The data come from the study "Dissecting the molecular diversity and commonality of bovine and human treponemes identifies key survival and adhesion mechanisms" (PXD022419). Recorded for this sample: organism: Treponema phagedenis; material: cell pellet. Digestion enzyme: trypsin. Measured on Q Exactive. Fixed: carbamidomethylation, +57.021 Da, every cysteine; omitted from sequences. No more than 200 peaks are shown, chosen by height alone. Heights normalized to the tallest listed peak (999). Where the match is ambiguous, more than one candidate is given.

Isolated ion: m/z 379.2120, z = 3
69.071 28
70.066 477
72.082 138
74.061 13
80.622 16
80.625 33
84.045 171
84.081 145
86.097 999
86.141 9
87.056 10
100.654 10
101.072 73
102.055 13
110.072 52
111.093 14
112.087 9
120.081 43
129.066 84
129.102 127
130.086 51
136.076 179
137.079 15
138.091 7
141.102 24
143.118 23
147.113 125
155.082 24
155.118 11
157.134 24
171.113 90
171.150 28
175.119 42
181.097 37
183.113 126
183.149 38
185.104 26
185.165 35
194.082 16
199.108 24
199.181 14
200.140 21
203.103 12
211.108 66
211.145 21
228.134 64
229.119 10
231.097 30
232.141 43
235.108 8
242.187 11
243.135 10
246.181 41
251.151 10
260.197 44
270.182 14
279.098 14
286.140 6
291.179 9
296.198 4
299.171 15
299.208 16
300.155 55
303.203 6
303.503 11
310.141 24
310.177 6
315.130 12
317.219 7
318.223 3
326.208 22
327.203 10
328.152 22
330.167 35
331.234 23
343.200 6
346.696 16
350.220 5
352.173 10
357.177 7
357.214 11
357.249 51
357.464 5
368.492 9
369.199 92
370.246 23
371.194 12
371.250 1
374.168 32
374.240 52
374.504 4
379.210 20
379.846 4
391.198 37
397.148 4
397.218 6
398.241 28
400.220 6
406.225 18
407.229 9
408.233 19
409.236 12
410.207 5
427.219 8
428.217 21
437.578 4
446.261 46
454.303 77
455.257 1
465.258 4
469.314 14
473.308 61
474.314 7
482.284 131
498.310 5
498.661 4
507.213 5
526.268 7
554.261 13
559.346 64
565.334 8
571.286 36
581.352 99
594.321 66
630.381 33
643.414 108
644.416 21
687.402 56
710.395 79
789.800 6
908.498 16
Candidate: LNPTEVLHGR, 0.99
Modifications: none | Molecular formula: C49H82N16O15 | Monoisotopic mass: 1134.6146 Da | Mass error: -0.3 ppm | Explained intensity: 53% | Bonds covered: 8 of 9 | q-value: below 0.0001 | Measured neutral mass: 1134.614 Da
Annotation:
70.066  immonium P
72.082  immonium V
74.061  immonium T
84.045  immonium E-18
86.097  immonium L/I
87.056  immonium N
102.055  immonium E
110.072  immonium H
112.087  immonium R-17
171.113  internal-PT-28
175.119  y1
181.097  internal-PT-18
185.104  y3(2+)
199.108  internal-PT
200.140  a2
203.103  internal-TE-28
211.108  b2-17
228.134  b2
229.119  internal-EV
231.097  internal-TE
232.141  y2
251.151  internal-LH
291.179  y5(2+)
303.503  y8(3+)
310.141  internal-PTE-18
328.152  internal-PTE
330.167  internal-TEV
346.696  y6-18(2+)
350.220  internal-VLH
352.173  y3-17
369.199  y3
379.210  precursor(3+)
397.218  y7-18(2+)
406.225  y7(2+)
427.219  internal-PTEV
465.258  y4-17
482.284  y4
581.352  y5
710.395  y6
908.498  y8